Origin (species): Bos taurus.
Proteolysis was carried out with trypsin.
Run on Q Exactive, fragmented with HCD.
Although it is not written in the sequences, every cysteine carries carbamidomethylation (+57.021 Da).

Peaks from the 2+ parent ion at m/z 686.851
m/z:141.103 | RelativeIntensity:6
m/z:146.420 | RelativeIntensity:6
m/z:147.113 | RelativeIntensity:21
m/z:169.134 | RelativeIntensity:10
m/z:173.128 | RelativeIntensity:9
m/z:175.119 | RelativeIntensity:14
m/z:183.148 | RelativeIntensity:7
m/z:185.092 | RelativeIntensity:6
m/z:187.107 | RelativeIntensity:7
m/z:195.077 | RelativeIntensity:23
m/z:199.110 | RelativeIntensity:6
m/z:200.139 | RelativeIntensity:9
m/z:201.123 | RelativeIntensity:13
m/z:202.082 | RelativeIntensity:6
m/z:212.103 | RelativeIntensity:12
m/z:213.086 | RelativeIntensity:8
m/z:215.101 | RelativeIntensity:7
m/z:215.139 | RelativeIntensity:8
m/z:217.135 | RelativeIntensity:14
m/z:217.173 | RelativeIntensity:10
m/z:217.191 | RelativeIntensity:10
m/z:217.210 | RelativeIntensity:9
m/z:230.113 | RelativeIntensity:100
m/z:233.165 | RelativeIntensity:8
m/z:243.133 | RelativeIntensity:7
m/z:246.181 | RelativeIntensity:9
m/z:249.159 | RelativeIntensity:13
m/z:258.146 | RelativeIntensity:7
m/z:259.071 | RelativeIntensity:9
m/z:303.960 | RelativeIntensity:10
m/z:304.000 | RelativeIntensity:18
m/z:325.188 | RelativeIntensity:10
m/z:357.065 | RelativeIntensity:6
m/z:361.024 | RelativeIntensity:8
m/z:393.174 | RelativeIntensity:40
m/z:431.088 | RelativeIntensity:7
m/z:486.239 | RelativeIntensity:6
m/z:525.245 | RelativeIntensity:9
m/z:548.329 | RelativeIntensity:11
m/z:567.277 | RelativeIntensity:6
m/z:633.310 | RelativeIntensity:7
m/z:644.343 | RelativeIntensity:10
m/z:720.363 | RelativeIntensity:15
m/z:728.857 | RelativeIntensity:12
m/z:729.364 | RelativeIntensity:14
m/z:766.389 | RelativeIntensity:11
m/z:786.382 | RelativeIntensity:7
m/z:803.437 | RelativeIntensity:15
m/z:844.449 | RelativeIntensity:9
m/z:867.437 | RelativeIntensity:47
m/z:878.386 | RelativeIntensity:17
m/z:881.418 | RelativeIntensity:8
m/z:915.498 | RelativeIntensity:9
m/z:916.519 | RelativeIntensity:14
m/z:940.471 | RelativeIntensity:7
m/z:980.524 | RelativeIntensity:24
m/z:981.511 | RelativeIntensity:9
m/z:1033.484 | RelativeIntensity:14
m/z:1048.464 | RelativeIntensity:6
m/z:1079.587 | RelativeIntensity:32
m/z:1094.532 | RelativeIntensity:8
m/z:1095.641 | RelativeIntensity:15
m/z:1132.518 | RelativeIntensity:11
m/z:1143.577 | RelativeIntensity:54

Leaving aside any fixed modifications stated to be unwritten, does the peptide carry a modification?
Yes (oxidation on M8).

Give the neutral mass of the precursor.
Taking the proton mass 1.00728 off the m/z and then multiplying by 2 gives 1371.687 Da.

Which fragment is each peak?
y1	147.113
y2	246.181
y6	720.363
y7	867.437
y8	980.524
y9	1143.577
b2	230.113
b3	393.174
b7	881.418
y7-CH4SO	803.437
y8-CH4SO	916.519
y9-CH4SO	1079.587
b2-H2O	212.103
b2-NH3	213.086

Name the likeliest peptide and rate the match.
TQYIFNNM[Oxidation]VVK
Confidence: almost certain, 99%

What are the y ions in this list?
y1, y2, y6, y7, y8 and y9.

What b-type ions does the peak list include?
b2, b3 and b7.

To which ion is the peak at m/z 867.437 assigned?
m/z 867.437 corresponds to y7, i.e. the last 7 residues (FNNMVVK), charge 1+.

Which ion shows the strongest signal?
The ion b2 gives the peak at m/z 230.113; it corresponds to the first 2 residues (TQ), charge 1+.